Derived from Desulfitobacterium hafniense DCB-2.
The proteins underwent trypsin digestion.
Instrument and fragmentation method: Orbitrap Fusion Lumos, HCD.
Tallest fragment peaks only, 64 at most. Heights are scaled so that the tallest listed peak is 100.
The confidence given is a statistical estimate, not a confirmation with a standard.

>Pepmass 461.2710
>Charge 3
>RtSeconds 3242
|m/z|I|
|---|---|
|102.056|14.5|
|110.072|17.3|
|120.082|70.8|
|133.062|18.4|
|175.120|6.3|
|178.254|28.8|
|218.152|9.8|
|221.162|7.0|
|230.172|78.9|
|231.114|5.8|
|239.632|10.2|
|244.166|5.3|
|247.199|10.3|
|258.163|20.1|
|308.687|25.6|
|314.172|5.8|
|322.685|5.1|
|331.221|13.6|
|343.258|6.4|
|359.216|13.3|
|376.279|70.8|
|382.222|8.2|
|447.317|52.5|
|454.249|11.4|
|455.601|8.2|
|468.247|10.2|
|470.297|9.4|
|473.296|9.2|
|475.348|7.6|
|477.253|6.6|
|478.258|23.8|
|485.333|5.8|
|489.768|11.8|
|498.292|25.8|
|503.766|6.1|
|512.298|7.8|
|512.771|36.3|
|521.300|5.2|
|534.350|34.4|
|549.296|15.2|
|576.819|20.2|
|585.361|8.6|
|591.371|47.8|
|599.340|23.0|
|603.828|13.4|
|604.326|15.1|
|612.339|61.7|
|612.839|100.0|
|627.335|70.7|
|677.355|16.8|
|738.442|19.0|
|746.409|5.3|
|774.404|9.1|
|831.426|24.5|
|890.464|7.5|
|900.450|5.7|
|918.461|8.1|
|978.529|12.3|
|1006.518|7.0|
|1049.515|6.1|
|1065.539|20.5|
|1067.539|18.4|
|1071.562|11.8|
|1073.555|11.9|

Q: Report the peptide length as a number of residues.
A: Its length is 8 residues.

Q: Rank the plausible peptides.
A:
1. [+229.1629]-EREFGSAK[+229.1629]	near certain

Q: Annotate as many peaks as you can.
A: 102.06 imm E; 120.08 imm F; 230.17 whole tag; 258.16 b2++; 314.17 b3-NH3++; 322.69 b3++; 331.22 a1+; 359.22 b1+; 376.28 y1+; 447.32 y2+; 468.25 b6++; 498.29 b2-NH3+; 503.77 b7++; 512.30 y7++; 534.35 y3+; 591.37 y4+; 627.34 b3-NH3+; 738.44 y5+; 774.40 b4-NH3+; 831.43 b5-NH3+; 918.46 b6-NH3+; 978.53 a7+; 1006.52 b7+

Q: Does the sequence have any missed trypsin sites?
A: 1, C-terminal to R2.

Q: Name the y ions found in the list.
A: y1, y2, y3, y4, y5 and y7.